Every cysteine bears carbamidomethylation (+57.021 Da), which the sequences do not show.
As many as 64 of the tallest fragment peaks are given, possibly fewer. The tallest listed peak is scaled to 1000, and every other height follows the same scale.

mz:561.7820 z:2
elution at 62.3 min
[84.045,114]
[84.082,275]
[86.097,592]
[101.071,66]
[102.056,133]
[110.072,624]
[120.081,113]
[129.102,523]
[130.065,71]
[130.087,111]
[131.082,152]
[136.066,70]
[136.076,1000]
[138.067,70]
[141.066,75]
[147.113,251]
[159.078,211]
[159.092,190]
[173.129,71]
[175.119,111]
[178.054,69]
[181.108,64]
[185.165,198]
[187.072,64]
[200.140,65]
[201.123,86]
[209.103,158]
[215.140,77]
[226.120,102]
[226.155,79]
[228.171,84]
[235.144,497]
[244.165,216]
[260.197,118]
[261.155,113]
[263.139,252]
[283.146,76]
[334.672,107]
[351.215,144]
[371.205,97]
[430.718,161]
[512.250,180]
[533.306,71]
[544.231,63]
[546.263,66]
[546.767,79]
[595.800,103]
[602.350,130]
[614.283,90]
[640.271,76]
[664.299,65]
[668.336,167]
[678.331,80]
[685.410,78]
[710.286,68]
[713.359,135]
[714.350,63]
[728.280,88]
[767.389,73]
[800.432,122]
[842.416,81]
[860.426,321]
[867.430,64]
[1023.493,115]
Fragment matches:
84.082 → K-NH3 immonium
110.072 → H immonium
120.081 → F immonium
129.102 → y1-H2O
130.087 → y1-NH3
136.076 → Y immonium
147.113 → y1
235.144 → a2
263.139 → b2
430.718 → y7^2
512.250 → y8^2
614.283 → y5
713.359 → y6
842.416 → y7-H2O
860.426 → y7
1023.493 → y8
Leading candidate: VYFVDHNTK
Est. probability: 99%
PTMs: none
Chemical formula: C52H75N13O15
Monoisotopic mass: 1121.5506 Da
Precursor error: -1.0 ppm
Explained intensity: 47%
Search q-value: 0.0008

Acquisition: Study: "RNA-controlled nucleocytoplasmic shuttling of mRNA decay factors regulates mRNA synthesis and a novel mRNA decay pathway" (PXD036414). In terms of species, the sample is from Saccharomyces cerevisiae. Experimental condition: treatment: anti-FLAG pull-down (bait Xrn1-FLAG); extract: SDS-PAGE in-gel tryptic digest. Enzyme used for proteolysis: trypsin. The peptide ions were fragmented by HCD; the mass spectrometer was Q Exactive.